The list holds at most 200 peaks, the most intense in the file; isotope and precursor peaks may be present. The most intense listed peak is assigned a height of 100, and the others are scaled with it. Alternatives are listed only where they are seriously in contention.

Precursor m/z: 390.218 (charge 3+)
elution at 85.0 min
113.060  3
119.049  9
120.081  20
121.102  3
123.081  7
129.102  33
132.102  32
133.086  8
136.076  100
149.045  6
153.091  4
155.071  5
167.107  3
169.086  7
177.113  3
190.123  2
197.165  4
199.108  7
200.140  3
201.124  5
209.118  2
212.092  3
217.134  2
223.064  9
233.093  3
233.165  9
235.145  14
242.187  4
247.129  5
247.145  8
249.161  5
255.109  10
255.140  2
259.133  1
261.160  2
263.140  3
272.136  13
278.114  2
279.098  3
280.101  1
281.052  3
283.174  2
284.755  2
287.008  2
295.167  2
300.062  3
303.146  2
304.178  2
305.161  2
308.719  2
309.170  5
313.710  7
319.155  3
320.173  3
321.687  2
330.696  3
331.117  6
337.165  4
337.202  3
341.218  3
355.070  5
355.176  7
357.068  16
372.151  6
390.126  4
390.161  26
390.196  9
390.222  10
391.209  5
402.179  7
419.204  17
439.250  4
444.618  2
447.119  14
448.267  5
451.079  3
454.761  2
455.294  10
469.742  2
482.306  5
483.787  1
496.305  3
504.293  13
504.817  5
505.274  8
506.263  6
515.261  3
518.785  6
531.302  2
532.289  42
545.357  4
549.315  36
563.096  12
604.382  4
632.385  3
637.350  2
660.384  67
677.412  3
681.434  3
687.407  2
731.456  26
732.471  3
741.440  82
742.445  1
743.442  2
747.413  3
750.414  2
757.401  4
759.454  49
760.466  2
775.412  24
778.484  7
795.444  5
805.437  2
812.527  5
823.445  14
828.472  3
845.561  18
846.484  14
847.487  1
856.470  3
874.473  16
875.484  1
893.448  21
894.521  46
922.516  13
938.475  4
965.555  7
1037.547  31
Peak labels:
mz,ion
132.102,y1
247.129,y2
272.136,b2
419.204,b3
532.289,b4
660.384,b5
330.696,b5++
759.454,b6
922.516,b7
1037.547,b8
255.109,b2-NH3
402.179,b3-NH3
515.261,b4-NH3
321.687,b5-H2O++
741.440,b6-H2O
504.293,a4
632.385,a5
731.456,a6
894.521,a7
233.165,FL-CO internal
235.145,VY-CO internal
242.187,LK internal
261.160,FL internal
263.140,VY internal
279.098,YD internal
304.178,RF internal
506.263,KVYD internal
545.357,RFLK internal
120.081,Imm-F
136.076,Imm-Y
280.101,YD internal M+1
742.445,b6-H2O M+1
Top candidate: DRFLKVYDL - 99%
Share of listed intensity explained: 52%
Bonds covered: 7 of 8
Residues whose order the peaks leave open: D1-R2

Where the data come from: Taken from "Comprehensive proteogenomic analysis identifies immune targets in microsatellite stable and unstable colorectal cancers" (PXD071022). Sample from Homo sapiens. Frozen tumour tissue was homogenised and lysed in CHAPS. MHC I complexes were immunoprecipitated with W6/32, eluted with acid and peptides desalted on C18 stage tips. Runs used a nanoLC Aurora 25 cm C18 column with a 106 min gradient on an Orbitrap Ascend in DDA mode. Recorded for this sample: material: primary tumor tissue (colon); clinical group: colorectal adenocarcinoma; extract: HLA class I peptides (W6/32 immunoprecipitation). Digestion protocol: none (no protease). Recorded on Orbitrap Ascend.